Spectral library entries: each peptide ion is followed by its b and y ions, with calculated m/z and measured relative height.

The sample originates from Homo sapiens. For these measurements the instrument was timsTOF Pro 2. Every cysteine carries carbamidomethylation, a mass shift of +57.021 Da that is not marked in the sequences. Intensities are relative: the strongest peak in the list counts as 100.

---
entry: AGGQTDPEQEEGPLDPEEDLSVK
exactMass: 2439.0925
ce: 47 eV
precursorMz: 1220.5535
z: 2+
mz_values: [530.221, 884.374, 333.213, 916.462, 1409.618, 446.297, 1684.791, 1142.460, 561.324, 1199.481]
intensity_values: [100, 89, 81, 42, 39, 38, 33, 31, 16, 16]
assignment: ["b6", "b9", "y3", "y8", "b14", "y4", "y15", "b11", "y5", "b12"]

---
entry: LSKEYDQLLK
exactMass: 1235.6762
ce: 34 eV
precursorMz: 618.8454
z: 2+
mz_values: [458.261, 501.340, 616.366, 908.472, 779.430, 977.494, 736.351, 864.410, 1123.599, 329.218, 1036.567, 621.324]
intensity_values: [100, 99, 96, 73, 70, 51, 49, 38, 29, 25, 25, 13]
assignment: ["b4", "y4", "y5", "y7", "y6", "b8", "b6", "b7", "y9", "b3", "y8", "b5"]

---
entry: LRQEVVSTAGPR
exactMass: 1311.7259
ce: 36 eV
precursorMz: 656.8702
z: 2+
mz_values: [626.362, 687.378, 527.294, 400.230, 1043.548, 588.310, 913.510, 1041.569]
intensity_values: [100, 73, 62, 44, 34, 29, 27, 15]
assignment: ["b5", "y7", "b4", "y4", "y10", "y6", "b8", "b10"]

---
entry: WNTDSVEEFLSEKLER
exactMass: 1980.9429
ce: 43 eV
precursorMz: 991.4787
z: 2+
mz_values: [1279.653, 304.162, 417.246, 545.341, 604.236, 517.204, 1021.568, 761.415, 1580.780, 1465.753, 674.383, 1378.721]
intensity_values: [100, 92, 74, 66, 57, 55, 54, 35, 35, 18, 15, 15]
assignment: ["y10", "y2", "y3", "y4", "b5", "b4", "y8", "y6", "y13", "y12", "y5", "y11"]

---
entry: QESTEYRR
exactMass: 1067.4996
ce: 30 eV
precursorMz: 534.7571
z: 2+
mz_values: [494.283, 811.406, 894.395, 724.374, 175.119, 446.188, 623.326, 738.294, 331.220, 575.231, 258.108, 940.448, 345.140]
intensity_values: [100, 72, 60, 45, 28, 25, 25, 23, 23, 18, 16, 15, 9]
assignment: ["y3", "y6", "b7", "y5", "y1", "b4", "y4", "b6", "y2", "b5", "b2", "y7", "b3"]